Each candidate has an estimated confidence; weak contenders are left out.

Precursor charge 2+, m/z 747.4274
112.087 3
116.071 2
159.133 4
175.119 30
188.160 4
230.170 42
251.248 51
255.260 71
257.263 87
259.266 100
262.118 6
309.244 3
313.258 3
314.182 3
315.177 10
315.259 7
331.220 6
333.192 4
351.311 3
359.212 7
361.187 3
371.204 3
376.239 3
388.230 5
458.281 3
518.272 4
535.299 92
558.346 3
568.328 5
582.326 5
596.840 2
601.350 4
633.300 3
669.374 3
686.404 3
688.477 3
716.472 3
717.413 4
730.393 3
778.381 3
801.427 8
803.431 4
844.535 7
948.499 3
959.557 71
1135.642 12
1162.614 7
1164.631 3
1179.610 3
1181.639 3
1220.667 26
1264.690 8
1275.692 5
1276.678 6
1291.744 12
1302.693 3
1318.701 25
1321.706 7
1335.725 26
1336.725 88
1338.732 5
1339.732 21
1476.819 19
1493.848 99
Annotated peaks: imm R-NH3 = 112.087, y(1) = 175.119, cleaved tag = 230.170, int. FGG = 262.118, y(3)-NH3 = 314.182, a(1) = 331.220, b(1) = 359.212, int. FGGV = 361.187, y(4)-NH3 = 371.204, y(4) = 388.230, y(5)-NH3 = 518.272, y(5) = 535.299, y(8)²⁺ = 568.328, b(6)²⁺ = 582.326, int. K[TMT6plex]QD = 601.350, y(6)-NH3 = 633.300, a(2) = 688.477, b(2) = 716.472, y(7) = 778.381, b(3) = 844.535, b(4) = 959.557, y(8) = 1135.642, b(7) = 1220.667, precursor = 1493.848
Putative peptide: [TMT6plex]-EK[TMT6plex]QDFGGVR
Conf.: 99%
Calculated mass: 1492.8404 Da
Mass error: -0.1 ppm
Protein: Seed biotin-containing protein sbp65 (KIW84_057597, A0A9D4X2N1)
Protein's organism: Pisum sativum
Neutral mass: 1492.840 Da

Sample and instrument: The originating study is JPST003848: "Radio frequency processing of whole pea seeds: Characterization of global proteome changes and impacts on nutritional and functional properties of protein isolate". The biological material was derived from Lathyrus oleraceus subsp. oleraceus. Experimental condition: material: seed protein isolate. The proteins were cleaved with trypsin. Tandem mass spectra were obtained on Q Exactive.